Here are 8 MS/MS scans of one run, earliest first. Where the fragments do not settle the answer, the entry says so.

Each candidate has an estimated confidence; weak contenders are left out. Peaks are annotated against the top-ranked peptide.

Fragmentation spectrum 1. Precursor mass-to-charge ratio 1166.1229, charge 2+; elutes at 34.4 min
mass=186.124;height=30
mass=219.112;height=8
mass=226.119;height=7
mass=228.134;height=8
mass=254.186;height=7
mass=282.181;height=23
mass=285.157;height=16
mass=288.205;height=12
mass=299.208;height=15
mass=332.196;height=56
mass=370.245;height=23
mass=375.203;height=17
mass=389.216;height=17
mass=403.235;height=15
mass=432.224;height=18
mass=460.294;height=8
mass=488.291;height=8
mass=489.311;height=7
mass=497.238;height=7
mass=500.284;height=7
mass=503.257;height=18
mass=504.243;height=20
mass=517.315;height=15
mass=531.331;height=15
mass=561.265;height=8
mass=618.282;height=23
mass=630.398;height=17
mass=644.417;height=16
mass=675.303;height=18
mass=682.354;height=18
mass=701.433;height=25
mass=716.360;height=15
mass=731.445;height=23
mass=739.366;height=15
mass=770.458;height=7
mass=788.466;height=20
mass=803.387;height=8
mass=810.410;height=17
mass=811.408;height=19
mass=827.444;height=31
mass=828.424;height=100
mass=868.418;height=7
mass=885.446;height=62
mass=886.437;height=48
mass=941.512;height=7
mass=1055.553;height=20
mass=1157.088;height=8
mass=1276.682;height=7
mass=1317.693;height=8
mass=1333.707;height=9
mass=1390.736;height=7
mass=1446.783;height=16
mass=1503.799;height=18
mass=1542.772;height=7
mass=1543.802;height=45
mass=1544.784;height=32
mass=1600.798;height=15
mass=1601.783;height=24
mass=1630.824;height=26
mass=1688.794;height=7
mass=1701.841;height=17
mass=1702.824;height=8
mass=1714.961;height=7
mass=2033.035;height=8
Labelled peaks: 504.24 is y4 | 561.27 is y5 +G | 675.30 is y6 +N | 885.45 is y8 +PI | 1600.80 is y14 | 460.29 is b4 | 644.42 is b6 +LA | 731.45 is b7 +S | 1333.71 is b12 | 1446.78 is b13 +L | 868.42 is y8-NH3
Sequences that fit:
1) LKAFLASPEYVNLPINGNGK(cm)Q, very low

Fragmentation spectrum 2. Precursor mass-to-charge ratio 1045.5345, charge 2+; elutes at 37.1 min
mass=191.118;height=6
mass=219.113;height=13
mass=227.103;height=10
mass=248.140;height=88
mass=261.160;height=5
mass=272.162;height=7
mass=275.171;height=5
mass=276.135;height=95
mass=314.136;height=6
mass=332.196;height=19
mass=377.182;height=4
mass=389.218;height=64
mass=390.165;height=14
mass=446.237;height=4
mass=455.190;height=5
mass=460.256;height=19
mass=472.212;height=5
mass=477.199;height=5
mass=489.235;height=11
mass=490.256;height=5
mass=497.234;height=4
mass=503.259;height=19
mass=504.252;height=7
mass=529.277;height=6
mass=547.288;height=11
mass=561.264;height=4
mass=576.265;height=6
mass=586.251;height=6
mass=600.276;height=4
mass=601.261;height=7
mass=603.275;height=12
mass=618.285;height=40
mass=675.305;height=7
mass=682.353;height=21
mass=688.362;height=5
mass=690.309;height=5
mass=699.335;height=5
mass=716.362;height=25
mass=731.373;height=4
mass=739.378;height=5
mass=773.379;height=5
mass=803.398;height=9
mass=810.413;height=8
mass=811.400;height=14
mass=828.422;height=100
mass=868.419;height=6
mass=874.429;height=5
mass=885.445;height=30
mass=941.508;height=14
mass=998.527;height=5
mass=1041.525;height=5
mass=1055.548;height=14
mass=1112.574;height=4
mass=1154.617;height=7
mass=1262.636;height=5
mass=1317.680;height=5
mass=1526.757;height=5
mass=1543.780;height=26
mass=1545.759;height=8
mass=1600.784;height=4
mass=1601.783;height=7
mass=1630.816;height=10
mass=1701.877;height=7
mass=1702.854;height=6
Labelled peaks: none made
Sequences that fit: unidentified

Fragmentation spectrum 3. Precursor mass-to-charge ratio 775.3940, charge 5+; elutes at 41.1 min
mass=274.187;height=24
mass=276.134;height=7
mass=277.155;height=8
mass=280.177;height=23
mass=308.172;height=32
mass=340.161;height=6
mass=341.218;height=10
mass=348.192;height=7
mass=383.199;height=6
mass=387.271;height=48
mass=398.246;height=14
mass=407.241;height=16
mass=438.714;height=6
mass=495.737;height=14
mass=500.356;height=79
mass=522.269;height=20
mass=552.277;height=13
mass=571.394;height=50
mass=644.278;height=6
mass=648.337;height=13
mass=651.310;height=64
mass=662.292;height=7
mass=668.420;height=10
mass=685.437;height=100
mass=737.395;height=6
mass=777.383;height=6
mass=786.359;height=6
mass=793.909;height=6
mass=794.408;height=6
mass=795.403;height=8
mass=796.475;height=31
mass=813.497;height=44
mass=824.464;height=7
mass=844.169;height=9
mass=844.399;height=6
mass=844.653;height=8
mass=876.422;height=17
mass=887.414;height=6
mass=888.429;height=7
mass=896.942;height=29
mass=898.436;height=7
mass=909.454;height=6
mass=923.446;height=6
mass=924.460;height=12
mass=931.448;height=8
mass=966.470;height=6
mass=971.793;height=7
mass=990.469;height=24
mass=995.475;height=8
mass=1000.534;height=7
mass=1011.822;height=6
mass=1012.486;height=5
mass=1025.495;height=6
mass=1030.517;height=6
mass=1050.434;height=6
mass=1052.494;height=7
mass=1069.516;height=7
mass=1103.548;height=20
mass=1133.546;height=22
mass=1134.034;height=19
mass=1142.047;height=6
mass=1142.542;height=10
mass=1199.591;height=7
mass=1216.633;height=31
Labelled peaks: 274.19 is y2 +VR | 387.27 is y3 +I | 500.36 is y4 +L | 571.39 is y5 +A | 685.44 is y6 +N | 813.50 is y7 +Q | 308.17 is b2 +(cam)-HL | 407.24 is b3 +V | 522.27 is b4 +D | 651.31 is b5 +E | 876.42 is b7 +PQ | 438.71 is b7^2+ | 990.47 is b8 +N | 495.74 is b8^2+ | 1103.55 is b9 +L | 552.28 is b9^2+ | 1216.63 is b10 +I | 931.45 is b15^2+ | 995.48 is b16^2+ +Q | 898.44 is b22^3+ | 971.79 is b24^3+ +YG | 796.48 is y7-NH3 | 280.18 is a2 | 276.13 is int. QF | 340.16 is int. PQN | 341.22 is int. NLI
Sequences that fit:
1) (cam)-HLVDEPQNLIKQNC(cam)DQFEKLGEYGFQNALIVR, low
2) H(cam)LVDEPQNLIKQNC(cam)DQFEKLGEYGFQNALIVR, very low

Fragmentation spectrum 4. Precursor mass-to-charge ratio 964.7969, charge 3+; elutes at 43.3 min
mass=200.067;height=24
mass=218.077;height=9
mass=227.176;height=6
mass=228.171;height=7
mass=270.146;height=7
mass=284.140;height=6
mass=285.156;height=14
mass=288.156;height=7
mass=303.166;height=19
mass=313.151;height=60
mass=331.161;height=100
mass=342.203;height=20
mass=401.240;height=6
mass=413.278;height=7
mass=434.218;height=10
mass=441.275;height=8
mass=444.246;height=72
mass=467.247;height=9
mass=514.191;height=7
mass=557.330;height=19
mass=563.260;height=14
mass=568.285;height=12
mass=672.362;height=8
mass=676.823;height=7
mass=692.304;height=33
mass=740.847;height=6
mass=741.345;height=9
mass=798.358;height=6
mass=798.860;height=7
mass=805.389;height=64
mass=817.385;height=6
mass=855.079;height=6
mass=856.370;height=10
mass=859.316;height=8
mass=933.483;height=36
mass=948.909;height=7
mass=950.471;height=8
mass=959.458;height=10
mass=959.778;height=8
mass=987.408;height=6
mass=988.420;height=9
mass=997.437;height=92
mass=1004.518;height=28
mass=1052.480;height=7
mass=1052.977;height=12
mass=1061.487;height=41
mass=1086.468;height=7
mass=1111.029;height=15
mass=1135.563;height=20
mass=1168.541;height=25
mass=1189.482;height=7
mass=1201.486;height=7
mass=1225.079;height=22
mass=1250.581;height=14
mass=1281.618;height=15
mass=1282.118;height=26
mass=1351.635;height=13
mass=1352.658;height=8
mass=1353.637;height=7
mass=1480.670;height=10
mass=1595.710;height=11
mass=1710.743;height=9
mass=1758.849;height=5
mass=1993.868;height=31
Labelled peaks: 434.22 is y3 +C(cam)VR | 563.26 is y4 +E | 692.30 is y5 +E | 805.39 is y6 +L | 933.48 is y7 +K | 467.25 is y7^2+ | 1004.52 is y8 +A | 1135.56 is y9 +M | 568.29 is y9^2+ | 1250.58 is y10 +D | 1351.64 is y11 +T | 1480.67 is y12 +E | 740.85 is y12^2+ | 1595.71 is y13 +D | 798.36 is y13^2+ | 1710.74 is y14 +D | 948.91 is y15^2+ +W | 1993.87 is y16 +P | 997.44 is y16^2+ | 1061.49 is y17^2+ +K | 1111.03 is y18^2+ +V | 1168.54 is y19^2+ +D | 1225.08 is y20^2+ +L | 1281.62 is y21^2+ +L | 218.08 is b2 +(carb)-SS | 331.16 is b3 +I | 444.25 is b4 +L | 557.33 is b5 +L | 672.36 is b6 +D | 988.42 is y16-H2O^2+ | 1052.48 is y17-H2O^2+ | 1052.98 is y17-NH3^2+ | 200.07 is b2-H2O | 313.15 is b3-H2O | 303.17 is a3 | 227.18 is int. IL | 228.17 is int. VK | 284.14 is int. PW | 342.20 is int. LLD | 514.19 is int. PWDD | 741.35 is y12^2+ iso1 | 798.86 is y13^2+ iso1 | 1282.12 is y21^2+ iso1
Sequences that fit:
1) (carb)-SSILLDVKPWDDETDMAKLEEC(cam)VR, high
Modifications: carbamylation on the N-terminus and carbamidomethylation on C22
Precursor error: +0.3 ppm
Backbone bonds with an ion: 20 of 23
Organism: Homo sapiens

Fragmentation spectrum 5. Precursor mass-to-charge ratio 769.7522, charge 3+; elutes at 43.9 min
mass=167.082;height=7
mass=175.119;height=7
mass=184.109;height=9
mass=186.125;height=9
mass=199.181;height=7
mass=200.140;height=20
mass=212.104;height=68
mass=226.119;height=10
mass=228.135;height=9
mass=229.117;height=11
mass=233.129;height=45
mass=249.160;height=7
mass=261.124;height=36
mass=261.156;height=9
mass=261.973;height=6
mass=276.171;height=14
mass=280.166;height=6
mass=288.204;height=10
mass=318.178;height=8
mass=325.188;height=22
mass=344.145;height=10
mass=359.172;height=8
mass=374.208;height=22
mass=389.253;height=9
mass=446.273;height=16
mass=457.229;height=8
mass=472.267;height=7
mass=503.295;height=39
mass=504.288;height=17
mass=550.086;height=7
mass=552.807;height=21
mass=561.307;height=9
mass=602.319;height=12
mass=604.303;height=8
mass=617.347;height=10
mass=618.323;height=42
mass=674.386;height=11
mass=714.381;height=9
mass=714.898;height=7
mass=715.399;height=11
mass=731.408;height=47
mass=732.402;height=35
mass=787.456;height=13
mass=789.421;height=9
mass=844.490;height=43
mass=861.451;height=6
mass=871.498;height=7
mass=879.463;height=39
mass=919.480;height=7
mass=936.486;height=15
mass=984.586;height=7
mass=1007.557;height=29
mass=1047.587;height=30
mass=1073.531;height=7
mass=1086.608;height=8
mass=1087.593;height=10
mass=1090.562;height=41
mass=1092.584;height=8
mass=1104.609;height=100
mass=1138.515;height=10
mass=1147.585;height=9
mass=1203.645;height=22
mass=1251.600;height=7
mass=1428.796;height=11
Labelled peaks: 261.16 is y2 +NK | 446.27 is y3 +K(cam) | 503.30 is y4 +G | 618.32 is y5 +D | 731.41 is y6 +L | 844.49 is y7 +L | 1007.56 is y8 +Y | 1104.61 is y9 +P | 552.81 is y9^2+ | 1428.80 is y12 +PNL | 714.90 is y12^2+ | 276.17 is b2 +FK | 389.25 is b3 +L | 504.29 is b4 +D | 732.40 is b6 +LD | 879.46 is b7 +F | 1090.56 is b9 +PN | 1203.65 is b10 +L | 186.13 is b3-H2O^2+ | 714.38 is b6-H2O | 861.45 is b7-H2O | 1073.53 is b9-NH3 | 184.11 is int. PN-CO | 200.14 is int. NL-CO | 212.10 is int. PN | 228.14 is int. NL | 229.12 is int. LD | 233.13 is int. PY-CO | 261.12 is int. PY | 325.19 is int. PNL | 344.15 is int. DLD | 359.17 is int. FPN | 374.21 is int. LPY | 457.23 is int. LDLD | 602.32 is int. PYLLD | 715.40 is y12^2+ iso1
Sequences that fit:
1) FKLDLDFPNLPYLLDGK(cam)NK, low
2) FKLDLDFPNLPYLLDGKNK(cam), very low

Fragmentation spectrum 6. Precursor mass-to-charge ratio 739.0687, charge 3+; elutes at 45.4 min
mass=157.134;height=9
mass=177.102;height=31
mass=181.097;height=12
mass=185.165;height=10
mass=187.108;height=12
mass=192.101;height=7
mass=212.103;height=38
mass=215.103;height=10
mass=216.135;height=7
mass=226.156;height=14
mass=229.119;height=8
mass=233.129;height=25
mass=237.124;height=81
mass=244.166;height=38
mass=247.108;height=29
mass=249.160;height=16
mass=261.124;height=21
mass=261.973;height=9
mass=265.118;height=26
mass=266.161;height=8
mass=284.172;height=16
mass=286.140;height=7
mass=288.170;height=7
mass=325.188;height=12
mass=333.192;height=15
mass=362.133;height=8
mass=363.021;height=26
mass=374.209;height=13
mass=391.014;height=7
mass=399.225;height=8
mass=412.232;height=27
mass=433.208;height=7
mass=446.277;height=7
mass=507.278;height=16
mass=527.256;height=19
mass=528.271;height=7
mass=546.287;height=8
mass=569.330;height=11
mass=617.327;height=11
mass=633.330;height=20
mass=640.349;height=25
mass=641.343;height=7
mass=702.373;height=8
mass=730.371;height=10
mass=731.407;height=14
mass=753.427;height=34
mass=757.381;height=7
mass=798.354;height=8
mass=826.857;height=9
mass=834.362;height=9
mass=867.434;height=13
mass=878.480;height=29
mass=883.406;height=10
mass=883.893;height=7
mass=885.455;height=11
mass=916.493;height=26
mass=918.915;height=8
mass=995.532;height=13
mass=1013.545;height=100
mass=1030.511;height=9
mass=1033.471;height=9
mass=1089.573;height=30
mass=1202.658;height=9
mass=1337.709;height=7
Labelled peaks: 284.17 is y2 +HK | 412.23 is y4 +GA | 527.26 is y5 +D | 640.35 is y6 +I | 753.43 is y7 +L | 916.49 is y8 +Y | 1013.55 is y9 +P | 507.28 is y9^2+ | 1337.71 is y12 +PNL | 885.46 is y16^2+ | 333.19 is b2 +(cam)-FK | 446.28 is b3 +L | 731.41 is b6 +GLD | 878.48 is b7 +F | 1089.57 is b9 +PN | 1202.66 is b10 +L | 266.16 is y2-H2O | 995.53 is y9-H2O | 177.10 is a1 | 212.10 is int. PN | 229.12 is int. LD | 233.13 is int. PY-CO | 261.12 is int. PY | 286.14 is int. GLD | 325.19 is int. PNL | 374.21 is int. LPY | 399.23 is int. LGLD | 433.21 is int. GLDF
Sequences that fit:
1) (cam)-FKLGLDFPNLPYLIDGAHK, low
2) FK(cam)LGLDFPNLPYLIDGAHK, very low

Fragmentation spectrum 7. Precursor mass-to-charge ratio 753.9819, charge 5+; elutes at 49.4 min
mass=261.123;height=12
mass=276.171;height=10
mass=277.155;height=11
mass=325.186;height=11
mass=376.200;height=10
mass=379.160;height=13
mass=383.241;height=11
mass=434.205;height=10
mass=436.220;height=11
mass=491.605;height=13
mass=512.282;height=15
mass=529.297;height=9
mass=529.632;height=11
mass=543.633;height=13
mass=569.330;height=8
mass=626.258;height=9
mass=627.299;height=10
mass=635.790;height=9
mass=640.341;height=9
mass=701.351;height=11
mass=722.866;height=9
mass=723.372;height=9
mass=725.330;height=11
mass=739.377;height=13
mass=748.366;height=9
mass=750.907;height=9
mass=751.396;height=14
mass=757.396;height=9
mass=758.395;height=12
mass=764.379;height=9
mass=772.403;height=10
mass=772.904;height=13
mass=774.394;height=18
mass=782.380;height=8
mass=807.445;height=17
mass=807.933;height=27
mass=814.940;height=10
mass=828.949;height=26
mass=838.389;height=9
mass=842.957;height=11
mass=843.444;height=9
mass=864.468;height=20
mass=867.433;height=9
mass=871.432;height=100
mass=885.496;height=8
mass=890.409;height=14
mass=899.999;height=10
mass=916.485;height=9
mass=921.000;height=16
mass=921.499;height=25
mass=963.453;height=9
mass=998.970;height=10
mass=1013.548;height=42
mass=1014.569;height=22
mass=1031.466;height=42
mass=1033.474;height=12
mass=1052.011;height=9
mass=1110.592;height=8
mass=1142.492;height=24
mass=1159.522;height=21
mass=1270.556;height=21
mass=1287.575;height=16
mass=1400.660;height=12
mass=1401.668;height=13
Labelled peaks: 383.24 is y3 +HVK | 512.28 is y4 +E | 627.30 is y5 +D | 871.43 is y7 +PF | 436.22 is y7^2+ | 1031.47 is y8 +C(cam) | 1159.52 is y9 +Q | 1287.58 is y10 +Q | 1400.66 is y11 +L | 782.38 is y12^2+ +Y | 963.45 is y15^2+ +FSQ | 998.97 is y16^2+ +A | 434.21 is b3 +FK(carb)D | 722.87 is b12^2+ | 772.40 is b13^2+ +V | 828.95 is b14^2+ +L | 885.50 is b15^2+ +I | 921.00 is b16^2+ +A | 1142.49 is y9-NH3 | 1270.56 is y10-NH3 | 635.79 is y10-NH3^2+ | 276.17 is int. FK | 277.16 is int. YL | 379.16 is int. SQY | 626.26 is int. PFDEH | 725.33 is int. PFDEHV | 723.37 is b12^2+ iso1 | 772.90 is b13^2+ iso1 | 921.50 is b16^2+ iso1 | 1401.67 is y11 iso1
Sequences that fit:
1) FK(carb)DLGEEHFKGLVLIAFSQYLQQC(cam)PFDEHVK, low
2) (carb)-FKDLGEEHFKGLVLIAFSQYLQQC(cam)PFDEHVK, very low
3) FKDLGEEHFK(carb)GLVLIAFSQYLQQC(cam)PFDEHVK, very low

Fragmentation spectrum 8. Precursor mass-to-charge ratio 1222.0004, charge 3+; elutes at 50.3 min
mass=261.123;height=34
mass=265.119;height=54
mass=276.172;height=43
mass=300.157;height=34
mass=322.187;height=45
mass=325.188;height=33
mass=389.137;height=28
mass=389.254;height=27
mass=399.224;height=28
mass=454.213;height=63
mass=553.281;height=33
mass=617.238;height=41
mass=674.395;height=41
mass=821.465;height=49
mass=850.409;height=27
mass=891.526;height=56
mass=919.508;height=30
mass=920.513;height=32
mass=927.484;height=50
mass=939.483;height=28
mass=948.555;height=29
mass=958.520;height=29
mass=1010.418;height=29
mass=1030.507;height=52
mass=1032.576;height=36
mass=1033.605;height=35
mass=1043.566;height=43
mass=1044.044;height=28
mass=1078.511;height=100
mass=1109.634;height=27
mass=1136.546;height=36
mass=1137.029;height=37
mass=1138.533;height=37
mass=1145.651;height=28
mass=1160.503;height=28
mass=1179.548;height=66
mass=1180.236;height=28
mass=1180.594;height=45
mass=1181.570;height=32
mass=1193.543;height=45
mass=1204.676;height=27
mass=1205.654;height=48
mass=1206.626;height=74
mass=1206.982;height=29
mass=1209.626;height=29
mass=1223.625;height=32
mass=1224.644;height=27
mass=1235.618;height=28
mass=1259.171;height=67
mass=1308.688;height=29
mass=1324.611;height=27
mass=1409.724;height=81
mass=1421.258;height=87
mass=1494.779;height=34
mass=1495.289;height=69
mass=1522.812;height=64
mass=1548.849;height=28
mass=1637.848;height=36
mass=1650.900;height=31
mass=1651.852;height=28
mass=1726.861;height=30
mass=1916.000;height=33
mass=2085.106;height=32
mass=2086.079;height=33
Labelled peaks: 1180.59 is y10 | 1308.69 is y11 +Q | 1409.72 is y12 +T | 1522.81 is y13 +I | 1650.90 is y14 +K | 1916.00 is y17 +GAH | 958.52 is y17^2+ | 1259.17 is y22^2+ | 1421.26 is y25^2+ +PNL | 1494.78 is y26^2+ +F | 276.17 is b2 +FK | 389.25 is b3 +L | 674.40 is b6 +GLD | 821.47 is b7 +F | 1145.65 is b10 +PNL | 325.19 is int. PNL | 399.22 is int. LGLD | 1495.29 is y26^2+ iso1
Sequences that fit:
1) FKLGLDFPNLPYLIDGAHKITQSNAILC(cam)YIAR selected as M+2, high
Modifications: carbamidomethylation on C28
Backbone bonds with an ion: 11 of 31

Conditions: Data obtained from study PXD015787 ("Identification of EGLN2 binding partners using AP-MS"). The biological source of the sample is Homo sapiens. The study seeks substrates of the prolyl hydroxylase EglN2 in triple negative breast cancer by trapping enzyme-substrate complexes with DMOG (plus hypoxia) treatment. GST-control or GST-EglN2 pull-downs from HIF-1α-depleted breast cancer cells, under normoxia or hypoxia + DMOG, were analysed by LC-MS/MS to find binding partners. Enzyme: trypsin. Note that the data were acquired on Q Exactive with HCD fragmentation.